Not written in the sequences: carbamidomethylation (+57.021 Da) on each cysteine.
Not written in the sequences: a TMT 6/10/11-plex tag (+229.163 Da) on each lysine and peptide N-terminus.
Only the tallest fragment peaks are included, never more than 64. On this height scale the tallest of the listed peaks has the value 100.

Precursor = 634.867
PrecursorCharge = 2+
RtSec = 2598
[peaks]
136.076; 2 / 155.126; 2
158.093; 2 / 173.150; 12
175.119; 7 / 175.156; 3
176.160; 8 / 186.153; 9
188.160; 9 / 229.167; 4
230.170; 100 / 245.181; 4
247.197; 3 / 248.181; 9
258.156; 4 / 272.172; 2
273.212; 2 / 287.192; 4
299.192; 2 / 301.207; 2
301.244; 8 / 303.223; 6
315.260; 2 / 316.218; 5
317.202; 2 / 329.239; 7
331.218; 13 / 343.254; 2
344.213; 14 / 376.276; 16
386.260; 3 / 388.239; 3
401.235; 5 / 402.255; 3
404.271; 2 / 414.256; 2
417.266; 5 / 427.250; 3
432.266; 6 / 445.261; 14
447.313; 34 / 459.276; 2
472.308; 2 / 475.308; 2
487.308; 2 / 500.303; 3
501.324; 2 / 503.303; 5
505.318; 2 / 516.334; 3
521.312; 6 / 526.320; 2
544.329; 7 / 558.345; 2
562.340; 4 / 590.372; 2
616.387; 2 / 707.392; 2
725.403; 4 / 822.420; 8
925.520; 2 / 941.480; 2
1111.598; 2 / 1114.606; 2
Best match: NTVYDAK, probability 99%
Mods: only the fixed ones
Share of listed intensity explained: 55%
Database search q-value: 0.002
Neutral mass: 1267.719 Da
Peptide ends: one end was not made by the enzyme
Residues the ladder does not order: none
Peak identities: 376.276 y1; 447.313 y2; 562.340 y3; 725.403 y4; 925.520 y6; 344.213 b1; 445.261 b2; 544.329 b3; 707.392 b4; 822.420 b5; 427.250 b2-H2O; 526.320 b3-H2O; 316.218 a1; 417.266 a2; 516.334 a3; 136.076 immonium Y; 230.170 whole tag

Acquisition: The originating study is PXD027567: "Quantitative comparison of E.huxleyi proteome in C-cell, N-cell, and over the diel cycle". Sample from Emiliania huxleyi. Cells sonicated in SDS buffer, FASP/on-filter tryptic digest, TMT labelling, C18 desalting; nanoLC (EASY-nLC 1000, C18, 4 h gradient) on Q Exactive HF. Digestion was done with trypsin. The measurements used Q Exactive HF as the mass spectrometer and HCD for fragmentation.